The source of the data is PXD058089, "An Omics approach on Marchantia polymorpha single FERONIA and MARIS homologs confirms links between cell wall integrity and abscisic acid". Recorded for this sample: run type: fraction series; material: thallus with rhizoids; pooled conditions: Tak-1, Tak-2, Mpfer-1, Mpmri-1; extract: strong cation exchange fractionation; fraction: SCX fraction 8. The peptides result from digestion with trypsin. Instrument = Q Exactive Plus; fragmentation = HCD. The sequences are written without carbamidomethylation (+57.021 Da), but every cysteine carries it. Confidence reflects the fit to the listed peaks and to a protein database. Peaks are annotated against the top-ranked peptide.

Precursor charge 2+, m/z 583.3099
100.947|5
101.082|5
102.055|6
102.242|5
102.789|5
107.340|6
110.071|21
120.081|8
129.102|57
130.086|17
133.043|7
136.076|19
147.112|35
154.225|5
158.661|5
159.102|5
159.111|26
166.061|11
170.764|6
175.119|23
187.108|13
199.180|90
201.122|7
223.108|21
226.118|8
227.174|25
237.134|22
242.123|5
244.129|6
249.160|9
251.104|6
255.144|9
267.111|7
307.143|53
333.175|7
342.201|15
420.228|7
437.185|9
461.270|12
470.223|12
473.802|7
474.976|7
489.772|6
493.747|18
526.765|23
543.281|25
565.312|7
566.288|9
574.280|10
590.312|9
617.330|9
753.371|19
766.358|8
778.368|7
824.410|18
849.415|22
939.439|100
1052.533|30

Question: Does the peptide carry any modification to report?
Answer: No, there is none to report.

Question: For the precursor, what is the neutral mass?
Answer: Evaluating 2 × (m/z − 1.00728) gives 1164.605 Da.

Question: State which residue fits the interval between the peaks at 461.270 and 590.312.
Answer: With a residue mass of 129.043, glutamate (E) matches the gap of 129.042.

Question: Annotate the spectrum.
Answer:
m/z 147.112: y1 +K
m/z 333.175: y3 +GE
m/z 461.270: y4 +K
m/z 590.312: y5 +E
m/z 753.371: y6 +Y
m/z 824.410: y7 +A
m/z 939.439: y8 +D
m/z 470.223: y8^2
m/z 526.765: y9^2 +L
m/z 227.174: b2 +IL
m/z 342.201: b3 +D
m/z 129.102: y1-H2O
m/z 130.086: y1-NH3
m/z 199.180: a2
m/z 102.055: imm E
m/z 136.076: imm Y

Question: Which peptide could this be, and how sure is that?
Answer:
  ILDAYEKGEK - very high

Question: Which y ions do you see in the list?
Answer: y1, y3, y4, y5, y6, y7, y8 and y9.

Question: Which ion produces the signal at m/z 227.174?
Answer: The signal at m/z 227.174 is annotated b2: the first 2 residues (IL), charge 1+.